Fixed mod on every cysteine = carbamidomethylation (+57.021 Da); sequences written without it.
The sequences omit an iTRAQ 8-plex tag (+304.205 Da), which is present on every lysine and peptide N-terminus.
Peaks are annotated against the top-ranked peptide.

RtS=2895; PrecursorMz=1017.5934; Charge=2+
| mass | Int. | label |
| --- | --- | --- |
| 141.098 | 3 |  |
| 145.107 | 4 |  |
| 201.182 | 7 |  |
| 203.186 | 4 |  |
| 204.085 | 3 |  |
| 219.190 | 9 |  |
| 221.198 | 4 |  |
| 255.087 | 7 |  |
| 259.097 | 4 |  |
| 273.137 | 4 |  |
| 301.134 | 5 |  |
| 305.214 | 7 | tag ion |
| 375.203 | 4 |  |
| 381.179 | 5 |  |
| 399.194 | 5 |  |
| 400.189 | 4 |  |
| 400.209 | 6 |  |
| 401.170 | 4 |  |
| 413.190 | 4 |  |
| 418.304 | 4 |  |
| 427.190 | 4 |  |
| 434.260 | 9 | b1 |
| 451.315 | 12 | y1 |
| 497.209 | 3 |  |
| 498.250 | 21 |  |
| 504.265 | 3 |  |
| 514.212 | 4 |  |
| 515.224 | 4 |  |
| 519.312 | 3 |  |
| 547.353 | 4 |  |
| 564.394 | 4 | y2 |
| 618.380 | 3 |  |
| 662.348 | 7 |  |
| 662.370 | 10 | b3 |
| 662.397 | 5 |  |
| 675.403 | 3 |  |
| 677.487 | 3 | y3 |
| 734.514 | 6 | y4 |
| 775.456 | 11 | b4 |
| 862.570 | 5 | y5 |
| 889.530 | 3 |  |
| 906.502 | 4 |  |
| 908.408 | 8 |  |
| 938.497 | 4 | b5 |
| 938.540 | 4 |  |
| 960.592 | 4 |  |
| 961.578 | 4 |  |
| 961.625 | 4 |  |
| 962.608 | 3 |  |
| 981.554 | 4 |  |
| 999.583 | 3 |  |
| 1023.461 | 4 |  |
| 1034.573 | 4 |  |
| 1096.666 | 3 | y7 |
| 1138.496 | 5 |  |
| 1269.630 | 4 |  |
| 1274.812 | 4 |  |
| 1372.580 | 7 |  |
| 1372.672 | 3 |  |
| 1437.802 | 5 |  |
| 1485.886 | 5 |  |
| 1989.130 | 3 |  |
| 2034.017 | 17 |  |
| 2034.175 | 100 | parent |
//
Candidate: EIDLYSFQGLLK (0.99)
Molecular formula: C81[13C]14H152N20[15N]2O26
Calculated mass: 2033.1659 Da
Bonds covered: 9 of 11

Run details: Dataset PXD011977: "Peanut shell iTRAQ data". Sample origin: Arachis hypogaea. Sample conditions: run type: fraction series; material: shell; extract: high-pH reversed-phase peptide fraction; itraq channels: mixed treatment conditions. Proteins were cut into peptides with trypsin. Spectrometer: TripleTOF 5600.